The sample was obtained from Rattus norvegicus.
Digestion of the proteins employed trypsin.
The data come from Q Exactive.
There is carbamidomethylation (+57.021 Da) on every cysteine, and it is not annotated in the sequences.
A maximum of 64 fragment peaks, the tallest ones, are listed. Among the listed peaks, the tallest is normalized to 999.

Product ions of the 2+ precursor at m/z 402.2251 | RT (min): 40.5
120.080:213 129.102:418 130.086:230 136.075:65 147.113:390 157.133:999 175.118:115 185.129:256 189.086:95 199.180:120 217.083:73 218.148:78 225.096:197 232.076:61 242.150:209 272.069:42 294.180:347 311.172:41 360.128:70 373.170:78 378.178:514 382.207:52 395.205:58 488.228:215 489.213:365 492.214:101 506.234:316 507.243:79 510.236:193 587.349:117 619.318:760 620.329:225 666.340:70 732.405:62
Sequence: ALIQCAK
Probability: 0.99
Molecular formula: C34H62N10O10S; Theoretical neutral mass: 802.4371 Da; Mass error: -1.8 ppm; Bond coverage: 6 of 6; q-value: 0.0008; Organism: Rattus norvegicus; Neutral mass: 802.436 Da; Order not fixed by the main ion series: none
Explained peaks: 129.102 (y(1)-H2O) | 130.086 (y(1)-NH3) | 147.113 (y(1)) | 157.133 (a(2)) | 185.129 (b(2)) | 218.148 (y(2)) | 232.076 (CA internal) | 242.150 (IQ internal) | 360.128 (QCA internal) | 378.178 (y(3)) | 488.228 (y(4)-H2O) | 489.213 (y(4)-NH3) | 506.234 (y(4)) | 619.318 (y(5)) | 732.405 (y(6))